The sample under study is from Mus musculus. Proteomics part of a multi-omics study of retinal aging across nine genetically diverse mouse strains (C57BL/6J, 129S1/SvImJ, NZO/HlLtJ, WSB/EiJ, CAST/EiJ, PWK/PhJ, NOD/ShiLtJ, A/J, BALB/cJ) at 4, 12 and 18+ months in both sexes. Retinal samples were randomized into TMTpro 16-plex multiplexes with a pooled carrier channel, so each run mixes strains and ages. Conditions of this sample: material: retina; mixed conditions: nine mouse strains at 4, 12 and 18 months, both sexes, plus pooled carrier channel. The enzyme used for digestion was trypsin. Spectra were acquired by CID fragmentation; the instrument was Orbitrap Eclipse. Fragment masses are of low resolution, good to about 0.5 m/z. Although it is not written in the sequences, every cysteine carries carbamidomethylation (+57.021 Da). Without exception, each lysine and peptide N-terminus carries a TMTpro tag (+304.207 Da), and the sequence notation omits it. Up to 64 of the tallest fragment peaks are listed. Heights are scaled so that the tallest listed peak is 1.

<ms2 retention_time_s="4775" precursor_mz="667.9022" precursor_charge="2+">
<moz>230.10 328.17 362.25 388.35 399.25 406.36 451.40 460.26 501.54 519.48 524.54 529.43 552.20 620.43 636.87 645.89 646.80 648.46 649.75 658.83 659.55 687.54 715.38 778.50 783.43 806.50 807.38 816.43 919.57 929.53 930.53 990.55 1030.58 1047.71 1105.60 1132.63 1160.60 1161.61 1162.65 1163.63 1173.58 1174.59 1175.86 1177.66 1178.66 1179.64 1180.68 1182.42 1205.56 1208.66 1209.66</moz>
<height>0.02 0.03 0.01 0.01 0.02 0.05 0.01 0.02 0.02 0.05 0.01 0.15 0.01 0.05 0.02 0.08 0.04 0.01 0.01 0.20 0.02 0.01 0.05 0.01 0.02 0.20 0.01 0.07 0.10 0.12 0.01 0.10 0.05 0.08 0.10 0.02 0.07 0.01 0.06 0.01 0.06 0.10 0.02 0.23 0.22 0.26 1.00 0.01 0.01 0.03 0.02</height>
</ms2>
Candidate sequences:
* TLTGELAGLR 99%
Elemental formula: C52[13C]7H104N14[15N]2O18
Precursor mass error: +0.6 ppm
Intensity explained: 36%
Cleavages seen: 8 of 9
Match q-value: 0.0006
Precursor neutral mass: 1333.790 Da
Cleavage: one end was not made by the enzyme
What each peak is: 328.17 = y3-NH3; 406.36 = b1; 519.48 = b2; 529.43 = y5; 620.43 = b3; 658.83 = parent-H2O++; 715.38 = y7; 806.50 = b5; 807.38 = b5 iso1; 816.43 = y8; 919.57 = b6; 929.53 = y9; 930.53 = y9 iso1; 990.55 = b7; 1030.58 = b8-NH3; 1047.71 = b8; 1160.60 = b9; 1161.61 = b9 iso1